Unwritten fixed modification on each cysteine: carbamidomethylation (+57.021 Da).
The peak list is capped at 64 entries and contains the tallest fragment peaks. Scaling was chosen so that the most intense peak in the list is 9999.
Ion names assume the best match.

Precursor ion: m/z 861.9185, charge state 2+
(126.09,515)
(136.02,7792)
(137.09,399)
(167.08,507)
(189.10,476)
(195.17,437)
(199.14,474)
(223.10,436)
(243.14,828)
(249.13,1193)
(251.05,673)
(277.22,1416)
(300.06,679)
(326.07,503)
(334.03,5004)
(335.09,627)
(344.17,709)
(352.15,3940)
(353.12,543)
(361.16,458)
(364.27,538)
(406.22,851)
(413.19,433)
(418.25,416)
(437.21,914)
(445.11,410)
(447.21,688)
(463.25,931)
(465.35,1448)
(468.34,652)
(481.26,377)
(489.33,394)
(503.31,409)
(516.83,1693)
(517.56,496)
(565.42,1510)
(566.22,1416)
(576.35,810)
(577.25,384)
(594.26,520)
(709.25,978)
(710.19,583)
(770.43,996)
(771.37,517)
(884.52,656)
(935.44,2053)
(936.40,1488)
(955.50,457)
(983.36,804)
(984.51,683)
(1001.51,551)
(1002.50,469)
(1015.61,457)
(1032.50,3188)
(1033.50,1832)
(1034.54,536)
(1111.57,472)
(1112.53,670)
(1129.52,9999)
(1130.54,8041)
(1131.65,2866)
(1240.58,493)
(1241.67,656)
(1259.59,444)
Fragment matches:
  489.33 y4
  709.25 y6 +GY
  935.44 y8 +PE
  468.34 y8++
  1032.50 y9 +P
  516.83 y9++
  1129.52 y10 +P
  565.42 y10++
  189.10 b2 +TS
  352.15 b3 +Y
  465.35 b4 +L
  594.26 b5 +E
  1111.57 y10-H2O
  1112.53 y10-NH3
  1240.58 y11-H2O
  334.03 b3-H2O
  447.21 b4-H2O
  576.35 b5-H2O
  770.43 b7-H2O
  437.21 a4
  136.02 imm Y
  353.12 b3 M+1
  710.19 y6 M+1
  936.40 y8 M+1
  1033.50 y9 M+1
  1130.54 y10 M+1
Candidate peptides: {"TSYLEPPPEGYENVK": "99%"}
Modified residues: none; Molecular formula: C78H115N17O27; Mass error: +4.4 ppm; Intensity explained: 69%; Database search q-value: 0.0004

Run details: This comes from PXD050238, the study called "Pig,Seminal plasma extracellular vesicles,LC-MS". The sample was prepared from Sus scrofa domesticus. Sample details: strain: Yorkshire; material: seminal plasma extracellular vesicles; extract: ultracentrifugation-isolated vesicles, urea lysis, FASP trypsin digest. The proteins were cleaved with trypsin. Recorded with HCD fragmentation (instrument: Orbitrap Fusion). Fragment tolerance: 0.5 m/z.